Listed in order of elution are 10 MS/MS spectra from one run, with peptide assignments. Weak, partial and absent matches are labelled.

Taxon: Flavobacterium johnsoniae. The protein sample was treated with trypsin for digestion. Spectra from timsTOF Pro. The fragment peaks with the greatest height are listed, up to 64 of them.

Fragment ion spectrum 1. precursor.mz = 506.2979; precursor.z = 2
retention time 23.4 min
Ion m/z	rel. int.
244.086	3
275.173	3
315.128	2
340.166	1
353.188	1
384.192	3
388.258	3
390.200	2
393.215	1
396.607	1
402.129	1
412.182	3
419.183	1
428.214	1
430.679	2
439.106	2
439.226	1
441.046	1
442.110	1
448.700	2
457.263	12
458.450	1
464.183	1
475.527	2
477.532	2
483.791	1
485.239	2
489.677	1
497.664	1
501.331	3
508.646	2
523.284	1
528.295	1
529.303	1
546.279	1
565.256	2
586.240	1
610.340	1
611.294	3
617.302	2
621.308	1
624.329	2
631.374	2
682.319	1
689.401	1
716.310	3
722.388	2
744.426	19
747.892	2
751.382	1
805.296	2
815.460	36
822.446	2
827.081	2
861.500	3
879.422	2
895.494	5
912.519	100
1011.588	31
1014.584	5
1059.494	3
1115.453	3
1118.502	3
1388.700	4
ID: VPANEIIGAK
Confidence: secure
Close rivals: none in contention
Chemical formula: C45H78N12O14
Cleavages seen: 6 of 9
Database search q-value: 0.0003
Stretches of unproven order: N4-E5, G8-K10
Identified fragments: 912.519 [y9]; 815.460 [y8]; 1011.588 [precursor]; 744.426 [y7]; 895.494 [y9-NH3]; 388.258 [y4]; 412.182 [int PANE]; 501.331 [y5]; 275.173 [y3]; 624.329 [b6]; 315.128 [int ANE]; 428.214 [int ANEI]

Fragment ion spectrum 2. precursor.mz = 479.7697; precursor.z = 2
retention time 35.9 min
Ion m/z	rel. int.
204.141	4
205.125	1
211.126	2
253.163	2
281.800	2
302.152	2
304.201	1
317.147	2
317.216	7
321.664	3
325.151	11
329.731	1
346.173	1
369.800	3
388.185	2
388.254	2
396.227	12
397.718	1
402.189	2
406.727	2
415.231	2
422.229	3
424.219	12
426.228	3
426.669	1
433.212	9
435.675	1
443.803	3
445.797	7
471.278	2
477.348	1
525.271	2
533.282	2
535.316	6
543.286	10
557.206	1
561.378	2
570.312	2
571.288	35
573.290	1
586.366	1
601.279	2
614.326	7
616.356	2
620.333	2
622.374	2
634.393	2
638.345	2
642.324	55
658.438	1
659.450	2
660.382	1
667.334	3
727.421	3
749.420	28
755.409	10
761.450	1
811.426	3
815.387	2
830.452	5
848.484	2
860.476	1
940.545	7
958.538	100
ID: no confident match

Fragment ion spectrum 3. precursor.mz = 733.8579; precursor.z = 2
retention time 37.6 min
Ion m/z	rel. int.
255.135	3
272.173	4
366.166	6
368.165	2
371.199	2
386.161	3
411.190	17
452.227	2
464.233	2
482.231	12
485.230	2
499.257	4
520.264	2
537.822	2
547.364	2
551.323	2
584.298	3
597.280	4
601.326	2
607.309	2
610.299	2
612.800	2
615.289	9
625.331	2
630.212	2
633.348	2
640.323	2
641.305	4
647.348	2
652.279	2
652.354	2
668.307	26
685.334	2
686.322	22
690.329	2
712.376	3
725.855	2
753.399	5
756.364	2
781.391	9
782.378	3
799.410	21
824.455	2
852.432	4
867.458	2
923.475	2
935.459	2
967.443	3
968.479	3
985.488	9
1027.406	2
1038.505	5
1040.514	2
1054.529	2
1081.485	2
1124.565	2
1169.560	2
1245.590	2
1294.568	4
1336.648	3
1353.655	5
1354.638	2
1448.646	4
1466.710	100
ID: IGEQ[-17.0265]AWIAYYNR
Confidence: favoured
Close rivals: none in contention
Identified fragments: 1466.710 [precursor]; 668.307 [b6]; 686.322 [y5]; 799.410 [y6]; 411.190 [b4]; 482.231 [b5]; 781.391 [b7]; 985.488 [y7]; 615.289 [y4]; 753.399 [a7]; 852.432 [b8]; 597.280 [y4-H2O]; 968.479 [y7-NH3]; 782.378 [y6-NH3]; 452.227 [y3]

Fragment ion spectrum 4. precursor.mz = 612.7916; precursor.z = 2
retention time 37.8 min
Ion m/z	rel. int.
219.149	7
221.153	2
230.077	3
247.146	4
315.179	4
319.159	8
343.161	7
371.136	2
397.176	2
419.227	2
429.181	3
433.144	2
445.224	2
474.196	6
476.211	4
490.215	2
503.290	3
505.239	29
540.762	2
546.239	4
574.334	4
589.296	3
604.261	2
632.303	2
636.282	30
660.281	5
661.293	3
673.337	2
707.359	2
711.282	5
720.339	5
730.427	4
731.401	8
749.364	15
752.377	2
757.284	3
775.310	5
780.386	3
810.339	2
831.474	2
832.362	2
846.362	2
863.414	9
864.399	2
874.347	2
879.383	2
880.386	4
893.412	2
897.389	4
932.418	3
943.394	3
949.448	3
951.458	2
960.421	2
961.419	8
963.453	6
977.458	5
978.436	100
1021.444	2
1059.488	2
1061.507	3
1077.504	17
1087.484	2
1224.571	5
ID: FVN[+0.9840]NLMWDGK
Confidence: uncertain
Close rivals: FVNN[+0.9840]LMWDGK [outside chance]
Same sequence; the site is what is uncertain.
Identified fragments, taking the likeliest candidate: 978.436 [y8]; 636.282 [y5]; 505.239 [y4]; 1077.504 [y9]; 749.364 [y6]; 863.414 [y7]; 319.159 [y3]; 961.419 [y8-NH3]; 343.161 [int N[+0.9840]NL]; 219.149 [a2]; 720.339 [b6]; 1224.571 [precursor]; 476.211 [b4]; 247.146 [b2]; 546.239 [int LMWD]; 589.296 [b5]; 230.077 [int N[+0.9840]N]; 960.421 [y8-H2O]; 1021.444 [b8]; 1059.488 [y9-H2O]

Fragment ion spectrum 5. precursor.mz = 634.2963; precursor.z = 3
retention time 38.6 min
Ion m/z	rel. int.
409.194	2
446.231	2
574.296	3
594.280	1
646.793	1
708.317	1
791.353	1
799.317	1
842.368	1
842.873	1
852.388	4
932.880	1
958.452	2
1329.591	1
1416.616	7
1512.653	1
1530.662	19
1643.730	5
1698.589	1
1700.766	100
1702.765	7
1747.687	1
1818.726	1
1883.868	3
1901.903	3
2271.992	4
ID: SIGLDNDIDRTYEMMK
Confidence: probable
Close rivals: none in contention
Chemical formula: C79H129N21O29S2
Cleavages seen: 6 of 15
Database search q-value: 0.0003
Stretches of unproven order: S1-I2, N6-D9, R10-E13, M14-K16
Identified fragments: 1700.766 [y14]; 1530.662 [y12]; 1643.730 [y13]; 409.194 [y3]; 958.452 [y7]; 1512.653 [y12-H2O]; 842.873 [y14-NH3(2+) 13C]; 708.317 [y11(2+)]; 842.368 [y14-NH3(2+)]

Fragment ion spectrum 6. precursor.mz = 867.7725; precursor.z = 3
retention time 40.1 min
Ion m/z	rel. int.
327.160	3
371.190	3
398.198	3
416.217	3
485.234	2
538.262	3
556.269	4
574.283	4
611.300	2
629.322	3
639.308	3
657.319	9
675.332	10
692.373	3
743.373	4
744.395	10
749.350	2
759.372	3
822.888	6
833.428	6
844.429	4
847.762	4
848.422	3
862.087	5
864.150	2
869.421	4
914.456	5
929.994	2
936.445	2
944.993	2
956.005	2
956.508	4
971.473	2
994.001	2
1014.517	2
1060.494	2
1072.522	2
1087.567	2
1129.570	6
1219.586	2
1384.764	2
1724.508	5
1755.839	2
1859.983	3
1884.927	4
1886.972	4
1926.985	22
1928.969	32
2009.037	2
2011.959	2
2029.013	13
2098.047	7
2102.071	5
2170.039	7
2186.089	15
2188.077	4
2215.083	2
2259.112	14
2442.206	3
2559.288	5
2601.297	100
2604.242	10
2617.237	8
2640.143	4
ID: no peptide assigned

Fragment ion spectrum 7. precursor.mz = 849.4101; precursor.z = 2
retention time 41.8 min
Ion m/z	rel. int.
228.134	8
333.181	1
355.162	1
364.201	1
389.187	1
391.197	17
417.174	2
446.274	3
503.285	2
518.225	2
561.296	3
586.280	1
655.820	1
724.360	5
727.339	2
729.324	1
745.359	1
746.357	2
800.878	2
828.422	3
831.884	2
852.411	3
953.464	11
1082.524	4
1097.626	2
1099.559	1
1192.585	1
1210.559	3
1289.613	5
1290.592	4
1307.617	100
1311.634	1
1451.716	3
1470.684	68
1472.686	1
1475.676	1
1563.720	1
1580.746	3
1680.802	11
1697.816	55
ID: VQYPQETQYDLTGR
Confidence: secure
Close rivals: none in contention
Chemical formula: C74H112N20O26
Cleavages seen: 9 of 13
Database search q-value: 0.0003
Stretches of unproven order: V1-Q2, L11-R14
Identified fragments: 1307.617 [y11]; 1470.684 [y12]; 1697.816 [precursor]; 391.197 [b3]; 953.464 [y8]; 228.134 [b2]; 1289.613 [y11-H2O]; 724.360 [y6]; 1290.592 [y11-NH3]; 1082.524 [y9]; 852.411 [y7]; 1210.559 [y10]; 561.296 [y5]; 446.274 [y4]; 1580.746 [y13-H2O]; 727.339 [b6-H2O]; 518.225 [int YPQE]; 355.162 [int PQE]; 745.359 [b6]

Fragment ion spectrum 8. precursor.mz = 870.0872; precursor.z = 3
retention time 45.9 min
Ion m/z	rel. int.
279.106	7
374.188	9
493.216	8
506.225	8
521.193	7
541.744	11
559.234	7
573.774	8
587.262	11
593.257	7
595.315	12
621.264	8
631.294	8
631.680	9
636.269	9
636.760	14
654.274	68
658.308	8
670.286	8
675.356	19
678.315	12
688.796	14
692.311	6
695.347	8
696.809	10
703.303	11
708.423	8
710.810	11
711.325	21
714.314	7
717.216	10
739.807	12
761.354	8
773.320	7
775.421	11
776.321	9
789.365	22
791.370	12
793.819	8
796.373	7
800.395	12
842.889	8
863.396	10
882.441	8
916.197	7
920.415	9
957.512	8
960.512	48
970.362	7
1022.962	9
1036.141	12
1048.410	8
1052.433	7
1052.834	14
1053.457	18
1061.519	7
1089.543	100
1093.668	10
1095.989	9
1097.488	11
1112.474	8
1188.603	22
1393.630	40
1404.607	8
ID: DKFDN[+0.9840]GLADTNDLVEADVEQLSAK
Confidence: probable
Close rivals: none in contention
Chemical formula: C110H174N28O45
Cleavages seen: 8 of 23
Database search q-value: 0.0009
Stretches of unproven order: D1-D4, N5-L7, A8-D12, A16-V18, E19-Q20, L21-K24
Identified fragments: 1089.543 [y10]; 654.274 [b12(2+)]; 960.512 [y9]; 1188.603 [y11]; 675.356 [y6]; 791.370 [b7]; 710.810 [b13(2+)]; 1095.989 [b20(2+)]; 1022.962 [b19-H2O(2+)]; 506.225 [b4]

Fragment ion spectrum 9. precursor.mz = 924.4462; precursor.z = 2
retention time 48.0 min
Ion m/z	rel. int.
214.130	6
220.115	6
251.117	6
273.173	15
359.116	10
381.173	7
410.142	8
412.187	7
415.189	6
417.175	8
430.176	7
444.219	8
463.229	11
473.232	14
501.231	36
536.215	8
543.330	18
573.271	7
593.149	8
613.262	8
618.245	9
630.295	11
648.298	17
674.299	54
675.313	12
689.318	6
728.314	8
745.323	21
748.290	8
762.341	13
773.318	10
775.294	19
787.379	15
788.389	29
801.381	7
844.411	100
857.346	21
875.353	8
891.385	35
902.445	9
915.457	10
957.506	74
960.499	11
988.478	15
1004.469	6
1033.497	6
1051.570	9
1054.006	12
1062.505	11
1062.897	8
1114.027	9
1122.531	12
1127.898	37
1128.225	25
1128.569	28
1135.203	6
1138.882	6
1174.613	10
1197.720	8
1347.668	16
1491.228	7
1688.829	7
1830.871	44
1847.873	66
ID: DASNLFNEIGLTEGDPR
Confidence: secure
Close rivals: none in contention
Chemical formula: C78H122N22O30
Cleavages seen: 9 of 16
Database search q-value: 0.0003
Stretches of unproven order: D1-L5, G14-R17
Identified fragments: 844.411 [y8]; 957.506 [y9]; 1847.873 [precursor]; 674.299 [y6]; 501.231 [b5]; 891.385 [b8]; 745.323 [b7-NH3]; 648.298 [b6]; 1347.668 [y12]; 787.379 [y7]; 473.232 [a5]; 762.341 [b7]; 630.295 [b6-H2O]; 444.219 [y4]; 573.271 [y5]; 1004.469 [b9]

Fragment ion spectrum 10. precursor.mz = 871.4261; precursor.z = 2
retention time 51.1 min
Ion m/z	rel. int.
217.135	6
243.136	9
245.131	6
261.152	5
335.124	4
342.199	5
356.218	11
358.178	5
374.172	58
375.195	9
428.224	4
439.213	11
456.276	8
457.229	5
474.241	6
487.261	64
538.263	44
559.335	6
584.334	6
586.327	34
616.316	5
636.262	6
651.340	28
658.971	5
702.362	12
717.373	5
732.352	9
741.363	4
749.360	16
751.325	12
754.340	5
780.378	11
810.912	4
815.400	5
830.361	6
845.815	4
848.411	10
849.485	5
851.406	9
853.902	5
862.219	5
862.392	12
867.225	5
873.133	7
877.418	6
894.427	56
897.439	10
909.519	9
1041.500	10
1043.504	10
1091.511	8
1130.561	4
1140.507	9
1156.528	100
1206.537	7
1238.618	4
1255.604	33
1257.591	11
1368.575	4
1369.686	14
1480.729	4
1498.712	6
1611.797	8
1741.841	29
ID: MIELVDFNELYNGGK
Confidence: secure
Close rivals: none in contention
Chemical formula: C78H120N18O25S
Cleavages seen: 11 of 14
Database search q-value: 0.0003
Stretches of unproven order: M1-I2, G13-K15
Identified fragments: 1156.528 [y10]; 487.261 [b4]; 374.172 [b3]; 894.427 [y8]; 538.263 [y5]; 586.327 [b5]; 1255.604 [y11]; 1741.841 [precursor]; 651.340 [y6]; 749.360 [y13(2+)]; 780.378 [y7]; 356.218 [int IEL]; 439.213 [y8-NH3(2+)]; 848.411 [b7]; 1041.500 [y9]; 375.195 [y4]; 1091.511 [b9]; 217.135 [a2]; 245.131 [b2]; 877.418 [y8-NH3]; 358.178 [y4-NH3]; 342.199 [int ELV]; 457.229 [int ELVD]; 261.152 [y3]